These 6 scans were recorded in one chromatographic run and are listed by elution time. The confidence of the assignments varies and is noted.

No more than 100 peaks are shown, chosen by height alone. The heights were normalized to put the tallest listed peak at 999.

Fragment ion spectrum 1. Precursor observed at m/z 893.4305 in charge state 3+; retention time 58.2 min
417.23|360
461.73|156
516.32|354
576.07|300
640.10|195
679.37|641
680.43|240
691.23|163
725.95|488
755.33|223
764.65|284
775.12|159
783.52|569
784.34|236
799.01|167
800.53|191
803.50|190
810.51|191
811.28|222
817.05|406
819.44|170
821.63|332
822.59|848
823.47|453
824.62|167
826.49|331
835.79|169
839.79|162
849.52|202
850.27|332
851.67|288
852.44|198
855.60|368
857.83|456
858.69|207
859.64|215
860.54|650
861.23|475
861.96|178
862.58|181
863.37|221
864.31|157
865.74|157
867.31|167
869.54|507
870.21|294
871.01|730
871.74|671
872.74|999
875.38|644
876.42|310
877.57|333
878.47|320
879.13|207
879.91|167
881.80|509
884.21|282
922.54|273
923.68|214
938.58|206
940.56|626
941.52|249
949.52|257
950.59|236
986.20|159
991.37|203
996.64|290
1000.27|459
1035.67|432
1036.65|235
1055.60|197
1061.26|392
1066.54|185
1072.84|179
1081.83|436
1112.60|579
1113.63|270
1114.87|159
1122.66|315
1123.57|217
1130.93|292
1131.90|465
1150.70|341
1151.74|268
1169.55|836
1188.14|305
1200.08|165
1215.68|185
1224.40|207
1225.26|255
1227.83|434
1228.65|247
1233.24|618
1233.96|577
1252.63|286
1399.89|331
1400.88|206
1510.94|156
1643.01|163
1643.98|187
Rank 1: IVKTDEHVIDQGDDGDNFYVIER picked at isotope +1
How sure: 85%
Not ruled out: other, probability 15%
Organism: Mus musculus
Annotated peaks:
417.23  y(3)
516.32  y(4)
576.07  b(10) 2+
640.10  b(11) 2+
679.37  y(5)
680.43  y(5) isotope
725.95  b(13) 2+
764.65  y(13) 2+
783.52  b(14) 2+
826.49  y(6)
855.60  y(22) 3+
869.54  b(16) 2+
922.54  b(8)
940.56  y(7)
941.52  y(7) isotope
996.64  y(17) 2+
1000.27  b(18) 2+
1035.67  b(9)
1036.65  b(9) isotope
1055.60  y(8)
1061.26  y(18) 2+
1081.83  b(19) 2+
1112.60  y(9)
1113.63  y(9) isotope
1130.93  b(20) 2+
1150.70  b(10)
1151.74  b(10) isotope
1233.24  y(21) 2+

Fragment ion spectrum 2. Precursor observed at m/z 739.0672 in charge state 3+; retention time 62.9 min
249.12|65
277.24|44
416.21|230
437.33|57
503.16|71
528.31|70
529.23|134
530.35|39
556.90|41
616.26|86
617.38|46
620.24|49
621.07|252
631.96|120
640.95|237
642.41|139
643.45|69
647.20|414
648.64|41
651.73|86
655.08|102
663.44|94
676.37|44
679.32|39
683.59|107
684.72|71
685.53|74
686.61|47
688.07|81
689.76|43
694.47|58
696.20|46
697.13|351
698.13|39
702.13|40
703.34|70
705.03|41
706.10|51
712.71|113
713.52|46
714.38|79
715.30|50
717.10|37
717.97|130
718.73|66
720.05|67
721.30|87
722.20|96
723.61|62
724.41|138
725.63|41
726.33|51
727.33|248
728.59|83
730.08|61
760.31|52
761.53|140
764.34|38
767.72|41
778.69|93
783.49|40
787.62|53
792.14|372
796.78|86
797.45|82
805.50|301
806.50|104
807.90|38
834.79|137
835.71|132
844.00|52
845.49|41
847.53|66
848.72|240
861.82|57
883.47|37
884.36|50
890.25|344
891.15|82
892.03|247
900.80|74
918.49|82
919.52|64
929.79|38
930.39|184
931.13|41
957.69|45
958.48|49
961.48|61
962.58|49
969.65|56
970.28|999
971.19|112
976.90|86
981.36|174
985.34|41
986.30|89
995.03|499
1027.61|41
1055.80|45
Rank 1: QVEYLVNEK[Carbamidomethyl]HIYLLPSGR
How sure: 55%
Not ruled out: QVEYLVNEKH[Carbamidomethyl]IYLLPSGR, probability 20%; other, probability 25%
The site of the modification is ambiguous.
Annotated peaks (best match):
416.21  y(4)
529.23  y(5)
530.35  y(5) isotope
616.26  b(5)-NH3
617.38  b(5)-NH3 isotope
621.07  y(10) 2+
642.41  y(6)
643.45  y(6) isotope
685.53  y(11) 2+
792.14  y(13) 2+
805.50  y(7)
806.50  y(7) isotope
848.72  y(14) 2+
918.49  y(8)
930.39  y(15) 2+
995.03  y(16) 2+

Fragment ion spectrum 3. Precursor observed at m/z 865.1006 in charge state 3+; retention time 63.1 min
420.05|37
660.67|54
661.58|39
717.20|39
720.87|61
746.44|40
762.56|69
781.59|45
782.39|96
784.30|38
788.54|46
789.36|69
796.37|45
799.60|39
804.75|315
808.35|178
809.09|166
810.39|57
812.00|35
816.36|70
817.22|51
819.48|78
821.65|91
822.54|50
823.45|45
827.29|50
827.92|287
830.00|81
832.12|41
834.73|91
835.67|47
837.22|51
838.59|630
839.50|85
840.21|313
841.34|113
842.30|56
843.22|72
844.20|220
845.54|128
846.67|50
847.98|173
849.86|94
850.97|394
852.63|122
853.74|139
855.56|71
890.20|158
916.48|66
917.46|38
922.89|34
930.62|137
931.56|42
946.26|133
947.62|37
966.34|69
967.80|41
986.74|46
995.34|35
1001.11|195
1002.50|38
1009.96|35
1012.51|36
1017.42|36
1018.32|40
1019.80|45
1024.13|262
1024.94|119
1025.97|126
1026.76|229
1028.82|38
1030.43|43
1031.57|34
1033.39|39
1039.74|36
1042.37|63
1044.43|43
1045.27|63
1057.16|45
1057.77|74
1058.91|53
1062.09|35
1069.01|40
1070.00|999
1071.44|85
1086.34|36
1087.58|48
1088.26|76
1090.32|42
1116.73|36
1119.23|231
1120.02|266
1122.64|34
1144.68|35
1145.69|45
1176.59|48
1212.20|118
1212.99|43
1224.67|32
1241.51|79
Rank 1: LGGEVSC[Carbamidomethyl]LVAGTKC[Carbamidomethyl]DK[Carbamidomethyl]VVQDLC[Carbamidomethyl]K
How sure: 30%
Not ruled out: LGGEVSC[Carbamidomethyl]LVAGTK[Carbamidomethyl]C[Carbamidomethyl]DKVVQDLC[Carbamidomethyl]K, probability 20%; LGGEVSC[Carbamidomethyl]LVAGTKC[Carbamidomethyl]D[Carbamidomethyl]KVVQDLC[Carbamidomethyl]K, probability 10%; LGGEVSC[Carbamidomethyl]LVAGTKC[Carbamidomethyl]DKVVQD[Carbamidomethyl]LC[Carbamidomethyl]K, probability 5%; other, probability 35%
The site of the modification is ambiguous.
Annotated peaks (best match):
804.75  y(13) 2+
816.36  b(8)
840.21  y(14) 2+
946.26  y(16) 2+
1025.97  y(17) 2+
1070.00  y(18) 2+
1119.23  y(19) 2+
1212.20  y(21) 2+

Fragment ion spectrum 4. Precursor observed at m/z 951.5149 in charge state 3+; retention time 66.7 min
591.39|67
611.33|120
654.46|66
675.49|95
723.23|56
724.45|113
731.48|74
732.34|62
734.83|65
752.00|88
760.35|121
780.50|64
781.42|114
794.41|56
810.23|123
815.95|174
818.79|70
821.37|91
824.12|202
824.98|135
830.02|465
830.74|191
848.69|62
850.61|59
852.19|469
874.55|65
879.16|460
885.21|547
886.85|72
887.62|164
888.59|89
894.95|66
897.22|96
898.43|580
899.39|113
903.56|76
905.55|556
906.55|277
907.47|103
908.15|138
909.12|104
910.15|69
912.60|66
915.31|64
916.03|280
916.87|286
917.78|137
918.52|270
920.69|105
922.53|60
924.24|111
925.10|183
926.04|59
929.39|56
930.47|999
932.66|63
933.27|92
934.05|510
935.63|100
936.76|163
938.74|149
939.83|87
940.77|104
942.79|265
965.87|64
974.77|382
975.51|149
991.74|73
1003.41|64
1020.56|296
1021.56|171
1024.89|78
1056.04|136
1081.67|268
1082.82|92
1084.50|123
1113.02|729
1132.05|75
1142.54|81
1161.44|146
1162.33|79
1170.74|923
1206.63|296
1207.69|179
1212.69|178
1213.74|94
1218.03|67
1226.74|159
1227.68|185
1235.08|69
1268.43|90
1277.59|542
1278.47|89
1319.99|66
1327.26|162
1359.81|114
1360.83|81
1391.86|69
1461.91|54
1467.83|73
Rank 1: SLVTLDGGKLIHVQK[Carboxymethyl]WNGQETTLTR
How sure: 45%
Not ruled out: SLVTLDGGK[Carboxymethyl]LIHVQKWNGQETTLTR, probability 25%; other, probability 30%
The site of the modification is ambiguous.
Annotated peaks (best match):
591.39  y(5)
611.33  b(6)-H2O
731.48  b(14) 2+
760.35  y(12) 2+
810.23  y(13) 2+
852.19  y(22) 3+
885.21  y(23) 3+
905.55  y(8)
906.55  y(8) isotope
974.77  b(17) 2+
991.74  y(16) 2+
1056.04  y(17) 2+
1113.02  y(19) 2+
1226.74  y(21) 2+
1277.59  y(22) 2+
1391.86  y(11)
1461.91  b(14)

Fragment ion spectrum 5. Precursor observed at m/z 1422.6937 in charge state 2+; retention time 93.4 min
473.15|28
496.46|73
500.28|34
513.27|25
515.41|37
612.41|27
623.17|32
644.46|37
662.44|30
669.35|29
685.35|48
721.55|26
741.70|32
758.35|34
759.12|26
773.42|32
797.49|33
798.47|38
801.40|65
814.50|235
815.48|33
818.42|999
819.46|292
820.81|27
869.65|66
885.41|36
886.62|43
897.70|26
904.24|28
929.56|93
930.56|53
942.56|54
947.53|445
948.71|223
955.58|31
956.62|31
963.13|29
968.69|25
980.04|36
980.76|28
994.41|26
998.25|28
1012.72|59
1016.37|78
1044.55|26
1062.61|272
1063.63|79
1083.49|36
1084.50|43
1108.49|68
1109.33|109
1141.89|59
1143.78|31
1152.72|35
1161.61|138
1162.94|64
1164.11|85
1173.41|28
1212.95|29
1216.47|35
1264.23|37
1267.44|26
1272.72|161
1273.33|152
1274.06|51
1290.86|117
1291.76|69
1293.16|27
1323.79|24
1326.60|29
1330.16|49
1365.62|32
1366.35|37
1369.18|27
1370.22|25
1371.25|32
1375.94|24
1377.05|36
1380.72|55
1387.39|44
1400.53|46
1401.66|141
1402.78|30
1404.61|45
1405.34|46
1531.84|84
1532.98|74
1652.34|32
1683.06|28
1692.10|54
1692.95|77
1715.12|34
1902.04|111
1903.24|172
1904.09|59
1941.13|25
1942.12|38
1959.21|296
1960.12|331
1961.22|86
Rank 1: [Carbamyl]-AADISQWAGPLC[Carbamidomethyl]LQEVDEPPQHALR
How sure: 75%
Not ruled out: other, probability 25%
Annotated peaks:
496.46  y(4)
612.41  b(6)-NH3
721.55  y(6)
797.49  b(7)-H2O
798.47  b(7)-NH3
818.42  y(7)
819.46  y(7) isotope
886.62  b(8)
929.56  y(8)-H2O
947.53  y(8)
948.71  y(8) isotope
1044.55  y(9)-H2O
1062.61  y(9)
1063.63  y(9) isotope
1161.61  y(10)
1272.72  y(11)-H2O or y(22) 2+
1290.86  y(11)
1291.76  y(11) isotope
1401.66  y(12)-NH3
1402.78  y(12)-NH3 isotope
1531.84  y(13)
1532.98  y(13) isotope
1902.04  y(16)
1941.13  y(17)-H2O
1959.21  y(17)
1960.12  y(17) isotope

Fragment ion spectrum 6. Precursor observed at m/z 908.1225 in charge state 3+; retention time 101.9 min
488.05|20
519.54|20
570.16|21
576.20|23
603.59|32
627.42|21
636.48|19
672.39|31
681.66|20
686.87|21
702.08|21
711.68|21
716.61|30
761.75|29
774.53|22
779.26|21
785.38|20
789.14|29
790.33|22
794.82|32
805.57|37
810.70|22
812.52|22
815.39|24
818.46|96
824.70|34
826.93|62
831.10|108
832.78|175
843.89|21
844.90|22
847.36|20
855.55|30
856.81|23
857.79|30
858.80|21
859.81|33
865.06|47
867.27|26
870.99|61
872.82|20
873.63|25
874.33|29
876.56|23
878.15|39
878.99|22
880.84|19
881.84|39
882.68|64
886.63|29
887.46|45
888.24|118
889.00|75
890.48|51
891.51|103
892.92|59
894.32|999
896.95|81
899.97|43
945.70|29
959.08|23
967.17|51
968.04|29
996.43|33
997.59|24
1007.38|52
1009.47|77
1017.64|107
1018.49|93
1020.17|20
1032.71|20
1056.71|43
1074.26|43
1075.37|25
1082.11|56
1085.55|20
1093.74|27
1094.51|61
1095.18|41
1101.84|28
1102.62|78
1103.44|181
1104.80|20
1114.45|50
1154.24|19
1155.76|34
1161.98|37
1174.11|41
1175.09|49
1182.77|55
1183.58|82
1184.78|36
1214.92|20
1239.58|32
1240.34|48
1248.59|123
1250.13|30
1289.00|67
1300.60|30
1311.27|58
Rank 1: INMC[Carbamidomethyl]GLTTK[Carbamyl]NLDYVATSIHEAVTK
How sure: 75%
Not ruled out: INMC[Carbamidomethyl]GLTTKNLDYVATSIHEAVTK[Carbamyl], probability 5%; other, probability 20%
The site of the modification is ambiguous.
Annotated peaks (best match):
576.20  b(5)
831.10  y(15) 2+
832.78  y(22) 3+
891.51  b(8)
1017.64  y(18) 2+
1056.71  y(10)
1155.76  y(11)
1248.59  y(22) 2+

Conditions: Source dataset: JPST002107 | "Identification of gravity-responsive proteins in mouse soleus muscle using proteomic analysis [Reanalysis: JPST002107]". In terms of species, the sample is from Mus musculus. Protease: trypsin. Instrument: LTQ Orbitrap Elite, CID. Expect fragment mass errors of up to 0.5 m/z.